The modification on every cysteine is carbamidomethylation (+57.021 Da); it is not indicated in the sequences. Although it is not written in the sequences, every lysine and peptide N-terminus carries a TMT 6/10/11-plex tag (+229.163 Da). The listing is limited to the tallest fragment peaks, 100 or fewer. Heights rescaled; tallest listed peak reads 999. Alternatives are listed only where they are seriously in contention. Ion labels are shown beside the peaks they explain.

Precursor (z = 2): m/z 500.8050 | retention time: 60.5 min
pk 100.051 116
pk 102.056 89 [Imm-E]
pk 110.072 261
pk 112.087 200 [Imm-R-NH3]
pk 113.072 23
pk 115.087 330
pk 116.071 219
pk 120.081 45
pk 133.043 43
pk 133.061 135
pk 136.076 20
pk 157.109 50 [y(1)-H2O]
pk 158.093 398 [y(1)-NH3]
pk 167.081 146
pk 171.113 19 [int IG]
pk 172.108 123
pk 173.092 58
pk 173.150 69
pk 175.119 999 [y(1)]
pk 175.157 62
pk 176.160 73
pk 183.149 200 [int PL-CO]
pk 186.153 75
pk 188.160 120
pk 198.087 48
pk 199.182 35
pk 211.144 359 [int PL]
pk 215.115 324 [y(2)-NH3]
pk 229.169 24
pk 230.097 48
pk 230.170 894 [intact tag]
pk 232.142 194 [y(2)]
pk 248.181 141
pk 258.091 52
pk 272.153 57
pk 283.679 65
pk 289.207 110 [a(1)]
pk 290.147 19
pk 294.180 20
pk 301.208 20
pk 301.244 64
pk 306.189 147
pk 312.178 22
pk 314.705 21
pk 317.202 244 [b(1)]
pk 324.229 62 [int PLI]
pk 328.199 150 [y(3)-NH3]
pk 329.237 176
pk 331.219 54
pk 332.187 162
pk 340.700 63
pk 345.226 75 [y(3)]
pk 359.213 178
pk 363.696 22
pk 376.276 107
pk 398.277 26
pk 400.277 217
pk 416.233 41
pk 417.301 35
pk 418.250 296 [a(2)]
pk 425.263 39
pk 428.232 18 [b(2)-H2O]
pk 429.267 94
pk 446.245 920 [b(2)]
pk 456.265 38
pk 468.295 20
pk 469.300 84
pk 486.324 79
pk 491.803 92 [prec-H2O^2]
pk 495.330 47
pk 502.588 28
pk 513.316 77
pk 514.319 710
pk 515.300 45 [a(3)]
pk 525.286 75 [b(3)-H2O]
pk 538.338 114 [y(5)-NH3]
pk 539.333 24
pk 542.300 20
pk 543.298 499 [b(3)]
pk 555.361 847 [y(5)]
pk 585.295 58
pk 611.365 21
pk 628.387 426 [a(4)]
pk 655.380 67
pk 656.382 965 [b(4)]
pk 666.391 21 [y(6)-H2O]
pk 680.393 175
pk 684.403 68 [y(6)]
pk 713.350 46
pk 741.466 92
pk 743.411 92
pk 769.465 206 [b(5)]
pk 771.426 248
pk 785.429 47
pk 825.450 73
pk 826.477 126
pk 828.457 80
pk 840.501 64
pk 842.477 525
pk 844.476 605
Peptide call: SEPLIGR
Conf.: firm, 99%
Alternative assignments: nothing close
Modifications: only the fixed ones
Theoretical neutral mass: 999.5916 Da
Intensity explained: 55%
Backbone bonds with an ion: 6 of 6
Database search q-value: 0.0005
From protein: Fibronectin (FN1, A0ABI7ZUC0)
Protein positions: 2073-2079
Protein's organism: Felis catus
Stretches of unproven order: none
Looks chimeric with: EPSLEQCLHR [z=3] - y(2) 312.18 | y(3) 425.26 | b(2) 456.27 | y(4) 585.30 | y(5) 713.35 | b(5) 785.43

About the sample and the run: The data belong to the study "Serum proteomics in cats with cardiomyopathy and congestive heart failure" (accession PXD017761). The sample derives from Felis catus. Sample details: material: serum. Cleavage enzyme: trypsin. The instrument was Q Exactive.